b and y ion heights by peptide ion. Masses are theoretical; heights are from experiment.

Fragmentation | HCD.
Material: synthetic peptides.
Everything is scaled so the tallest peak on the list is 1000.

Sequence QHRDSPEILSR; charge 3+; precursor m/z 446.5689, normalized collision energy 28
```
175.119 -> 158 [y1]
188.121 -> 34 [y3(2+)]
244.663 -> 31 [y4(2+)]
262.151 -> 343 [y2]
269.130 -> 26 [b4(2+)]
312.646 -> 69 [b5(2+)]
357.711 -> 283 [y6(2+)]
375.235 -> 1000 [y3]
425.694 -> 74 [b7(2+)]
482.236 -> 33 [b8(2+)]
488.319 -> 945 [y4]
536.791 -> 214 [y9(2+)]
605.320 -> 284 [y10(2+)]
617.362 -> 452 [y5]
624.285 -> 85 [b5]
714.414 -> 270 [y6]
801.446 -> 172 [y7]
850.380 -> 105 [b7]
```

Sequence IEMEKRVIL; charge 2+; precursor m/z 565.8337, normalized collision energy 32
```
132.102 -> 79 [y1]
243.134 -> 646 [b2]
245.186 -> 61 [y2]
314.729 -> 20 [y5(2+)]
374.174 -> 43 [b3]
394.210 -> 27 [b6(2+)]
443.744 -> 114 [b7(2+)]
444.770 -> 480 [y7(2+)]
500.286 -> 428 [b8(2+)]
500.355 -> 90 [y4]
509.292 -> 619 [y8(2+)]
628.450 -> 358 [y5]
757.493 -> 386 [y6]
787.413 -> 44 [b6]
886.482 -> 151 [b7]
888.534 -> 1000 [y7]
999.566 -> 82 [b8]
1017.576 -> 410 [y8]
```

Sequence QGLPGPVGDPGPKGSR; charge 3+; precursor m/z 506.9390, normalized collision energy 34
```
175.119 -> 141 [y1]
186.087 -> 187 [b2]
224.137 -> 21 [y4(2+)]
262.151 -> 20 [y2]
272.664 -> 60 [y5(2+)]
299.171 -> 263 [b3]
301.174 -> 72 [y6(2+)]
319.172 -> 42 [y3]
349.701 -> 1000 [y7(2+)]
435.725 -> 53 [y9(2+)]
485.259 -> 25 [y10(2+)]
533.786 -> 207 [y11(2+)]
544.320 -> 67 [y5]
562.296 -> 211 [y12(2+)]
601.342 -> 77 [y6]
610.823 -> 325 [y13(2+)]
629.333 -> 53 [b14(2+)]
698.394 -> 725 [y7]
813.421 -> 59 [y8]
870.443 -> 112 [y9]
969.511 -> 24 [y10]
1066.564 -> 16 [y11]
1123.585 -> 15 [y12]
```

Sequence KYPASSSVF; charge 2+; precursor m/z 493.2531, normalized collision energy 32
```
166.086 -> 1000 [y1]
265.155 -> 80 [y2]
274.147 -> 29 [b5(2+)]
292.166 -> 56 [b2]
361.179 -> 27 [b7(2+)]
460.255 -> 76 [b4]
547.287 -> 55 [b5]
634.320 -> 71 [b6]
694.341 -> 72 [y7]
721.352 -> 312 [b7]
820.420 -> 240 [b8]
```

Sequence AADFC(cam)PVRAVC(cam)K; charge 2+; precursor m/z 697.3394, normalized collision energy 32
```
143.081 -> 244 [b2]
147.113 -> 792 [y1]
258.108 -> 646 [b3]
307.143 -> 537 [y2]
477.249 -> 135 [y4]
495.255 -> 190 [y8(2+)]
568.789 -> 191 [y9(2+)]
626.302 -> 191 [y10(2+)]
829.471 -> 1000 [y7]
988.467 -> 141 [b9]
989.502 -> 491 [y8]
1087.535 -> 210 [b10]
1136.570 -> 166 [y9]
1251.597 -> 223 [y10]
```

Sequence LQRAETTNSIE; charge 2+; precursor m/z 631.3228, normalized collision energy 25
```
148.060 -> 304 [y1]
242.150 -> 59 [b2]
261.145 -> 376 [y2]
348.177 -> 73 [y3]
350.193 -> 3 [b6(2+)]
398.251 -> 53 [b3]
400.717 -> 19 [b7(2+)]
457.738 -> 139 [b8(2+)]
462.219 -> 39 [y4]
469.288 -> 38 [b4]
501.254 -> 1000 [b9(2+)]
557.796 -> 191 [b10(2+)]
563.267 -> 29 [y5]
574.781 -> 4 [y10(2+)]
598.331 -> 153 [b5]
664.315 -> 25 [y6]
699.378 -> 90 [b6]
793.357 -> 3 [y7]
800.426 -> 123 [b7]
864.395 -> 6 [y8]
914.469 -> 197 [b8]
1001.501 -> 649 [b9]
1020.496 -> 35 [y9]
1114.585 -> 136 [b10]
1148.554 -> 4 [y10]
```

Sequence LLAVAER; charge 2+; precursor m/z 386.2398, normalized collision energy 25
```
175.119 -> 39 [y1]
227.175 -> 217 [b2]
237.637 -> 5 [y4(2+)]
273.156 -> 4 [y5(2+)]
298.213 -> 49 [b3]
304.162 -> 10 [y2]
329.698 -> 13 [y6(2+)]
375.199 -> 104 [y3]
397.281 -> 2 [b4]
474.267 -> 157 [y4]
545.304 -> 1000 [y5]
658.388 -> 151 [y6]
```

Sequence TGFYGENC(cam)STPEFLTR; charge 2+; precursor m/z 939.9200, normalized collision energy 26
```
159.076 -> 21 [b2]
175.119 -> 67 [y1]
276.167 -> 160 [y2]
306.145 -> 376 [b3]
389.251 -> 167 [y3]
469.208 -> 73 [b4]
526.230 -> 39 [b5]
536.319 -> 151 [y4]
612.788 -> 22 [y10(2+)]
655.272 -> 101 [b6]
665.362 -> 23 [y5]
705.820 -> 30 [y12(2+)]
762.414 -> 1000 [y6]
769.315 -> 75 [b7]
787.351 -> 372 [y13(2+)]
860.885 -> 128 [y14(2+)]
863.462 -> 229 [y7]
889.396 -> 17 [y15(2+)]
929.346 -> 62 [b8]
950.494 -> 348 [y8]
1016.378 -> 29 [b9]
1110.525 -> 316 [y9]
1117.426 -> 80 [b10]
1224.568 -> 413 [y10]
1343.521 -> 25 [b12]
1353.610 -> 136 [y11]
1410.632 -> 549 [y12]
1490.589 -> 21 [b13]
1573.695 -> 102 [y13]
1603.673 -> 17 [b14]
1704.721 -> 14 [b15]
1720.764 -> 7 [y14]
```